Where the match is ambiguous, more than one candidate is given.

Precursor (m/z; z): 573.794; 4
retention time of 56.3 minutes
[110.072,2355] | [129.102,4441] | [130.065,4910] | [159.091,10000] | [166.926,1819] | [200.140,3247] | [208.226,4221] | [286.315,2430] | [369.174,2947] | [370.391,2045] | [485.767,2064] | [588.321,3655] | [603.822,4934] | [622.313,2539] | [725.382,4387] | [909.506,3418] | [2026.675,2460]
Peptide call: ETAKINWDQPAEAIHNWIR
How sure: 0.60
Also possible: n/a
Neutral mass: 2291.147 Da
Fragment ions: W immonium = 159.091, y_10^2+ = 603.822, y_5 = 725.382, y_4 = 588.321, y_7 = 909.506, internal AK = 200.140, internal PAEA = 369.174, H immonium = 110.072

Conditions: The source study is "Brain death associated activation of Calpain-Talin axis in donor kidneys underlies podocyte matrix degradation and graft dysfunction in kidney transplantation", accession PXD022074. In terms of species, the sample is from Homo sapiens. Sample details: run type: fraction series; material: kidney cortex biopsy, pooled; fraction: gel slice 08. The protease here was trypsin. MS used: Q Exactive HF.